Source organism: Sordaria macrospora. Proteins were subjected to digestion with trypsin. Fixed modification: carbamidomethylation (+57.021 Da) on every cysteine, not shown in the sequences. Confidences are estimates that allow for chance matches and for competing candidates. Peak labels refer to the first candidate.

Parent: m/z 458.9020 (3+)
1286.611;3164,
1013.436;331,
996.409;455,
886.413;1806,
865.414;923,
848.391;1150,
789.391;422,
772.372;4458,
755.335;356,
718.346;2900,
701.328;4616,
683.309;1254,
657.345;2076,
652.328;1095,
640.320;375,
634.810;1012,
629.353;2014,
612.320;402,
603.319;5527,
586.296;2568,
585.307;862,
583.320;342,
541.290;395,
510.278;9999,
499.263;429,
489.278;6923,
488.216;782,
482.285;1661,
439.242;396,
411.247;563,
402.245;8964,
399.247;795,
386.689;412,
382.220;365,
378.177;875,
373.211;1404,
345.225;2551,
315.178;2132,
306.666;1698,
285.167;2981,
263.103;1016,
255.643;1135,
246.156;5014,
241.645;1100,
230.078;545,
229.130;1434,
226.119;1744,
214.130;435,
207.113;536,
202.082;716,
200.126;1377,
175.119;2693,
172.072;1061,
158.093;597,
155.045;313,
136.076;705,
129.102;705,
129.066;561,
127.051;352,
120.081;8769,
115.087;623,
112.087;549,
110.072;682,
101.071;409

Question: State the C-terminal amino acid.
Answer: It is arginine (R).

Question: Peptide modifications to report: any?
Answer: No modification to report.

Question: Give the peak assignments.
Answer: y1 +R 175.119 | y2 +A 246.156 | y3 +V 345.225 | y4 +G 402.245 | y5 +S 489.278 | y6 +N 603.319 | y7 +D 718.346 | y8 +F 865.414 | y12^2 652.328 | b2 +AG 129.066 | b3 +R 285.167 | b4 +P 382.220 | b5 +Q 510.278 | b5^2 255.643 | b6 +F 657.345 | b7 +D 772.372 | b7^2 386.689 | b8 +N 886.413 | y1-NH3 158.093 | y2-NH3 229.130 | y6-H2O 585.307 | y6-NH3 586.296 | y8-NH3 848.391 | y12-NH3 1286.611 | b6-NH3 640.320 | b7-NH3^2 378.177 | b10-NH3 1013.436 | a2 101.071 | a5 482.285 | a6 629.353 | NS internal 202.082 | GR internal 214.130 | PQ internal 226.119 | DN internal 230.078 | FD internal 263.103 | GRPQ internal 439.242 | PQFD internal 488.216 | imm. R-NH3 112.087 | imm. F 120.081

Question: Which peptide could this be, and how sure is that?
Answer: AGRPQFDNSGVAR, near certain, 99%

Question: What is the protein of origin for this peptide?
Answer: Activating signal cointegrator 1 complex subunit 3 (SMACR_00949, A0A8S8ZWT6), residues 1545 to 1557.

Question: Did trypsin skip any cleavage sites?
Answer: The peptide contains none.